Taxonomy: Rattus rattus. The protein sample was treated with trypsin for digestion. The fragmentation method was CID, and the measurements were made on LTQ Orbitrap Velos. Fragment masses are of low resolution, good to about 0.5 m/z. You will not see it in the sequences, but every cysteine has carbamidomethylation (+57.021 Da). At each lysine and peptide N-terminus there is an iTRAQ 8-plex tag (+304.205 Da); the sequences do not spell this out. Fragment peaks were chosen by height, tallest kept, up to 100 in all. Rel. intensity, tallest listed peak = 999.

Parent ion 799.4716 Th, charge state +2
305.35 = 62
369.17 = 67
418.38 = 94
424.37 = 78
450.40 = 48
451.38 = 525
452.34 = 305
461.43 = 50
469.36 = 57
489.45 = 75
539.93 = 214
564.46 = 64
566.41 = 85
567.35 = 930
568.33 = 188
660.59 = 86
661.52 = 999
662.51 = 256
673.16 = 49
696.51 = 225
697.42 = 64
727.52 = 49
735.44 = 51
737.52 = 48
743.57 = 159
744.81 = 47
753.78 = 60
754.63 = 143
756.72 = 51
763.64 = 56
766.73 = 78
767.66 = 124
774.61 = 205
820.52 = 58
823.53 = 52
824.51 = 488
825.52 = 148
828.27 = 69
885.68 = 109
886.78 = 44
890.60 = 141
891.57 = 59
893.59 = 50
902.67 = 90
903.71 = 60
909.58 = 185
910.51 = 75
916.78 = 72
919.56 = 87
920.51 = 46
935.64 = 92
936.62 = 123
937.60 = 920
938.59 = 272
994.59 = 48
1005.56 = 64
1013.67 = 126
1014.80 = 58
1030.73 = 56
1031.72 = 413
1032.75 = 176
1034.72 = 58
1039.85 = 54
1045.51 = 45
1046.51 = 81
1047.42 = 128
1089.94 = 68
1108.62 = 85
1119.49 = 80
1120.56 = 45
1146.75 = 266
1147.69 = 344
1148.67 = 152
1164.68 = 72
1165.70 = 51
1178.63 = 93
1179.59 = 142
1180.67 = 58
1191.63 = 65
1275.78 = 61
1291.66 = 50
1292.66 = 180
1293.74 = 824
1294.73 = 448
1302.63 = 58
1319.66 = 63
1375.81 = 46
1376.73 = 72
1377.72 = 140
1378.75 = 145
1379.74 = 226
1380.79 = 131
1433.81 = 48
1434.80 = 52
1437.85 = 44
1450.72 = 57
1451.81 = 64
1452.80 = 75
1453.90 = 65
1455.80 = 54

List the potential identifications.
FDEQLPIK
Probability: 99%
Not ruled out: none found

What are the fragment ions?
* 451.38 = y1
* 564.46 = y2
* 661.52 = y3
* 774.61 = y4
* 902.67 = y5
* 1031.72 = y6
* 1146.75 = y7
* 567.35 = b2
* 696.51 = b3
* 824.51 = b4
* 937.60 = b5
* 1034.72 = b6
* 1147.69 = b7
* 885.68 = y5-NH3
* 1013.67 = y6-H2O
* 919.56 = b5-H2O
* 424.37 = a1
* 909.58 = a5
* 568.33 = b2 M+1
* 662.51 = y3 M+1
* 697.42 = b3 M+1
* 825.52 = b4 M+1
* 886.78 = y5-NH3 M+1
* 903.71 = y5 M+1
* 938.59 = b5 M+1
* 1014.80 = y6-H2O M+1
* 1032.75 = y6 M+1
* 1148.67 = b7 M+1

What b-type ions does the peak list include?
b2, b3, b4, b5, b6 and b7.

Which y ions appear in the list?
y1, y2, y3, y4, y5, y6 and y7.

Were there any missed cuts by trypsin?
None.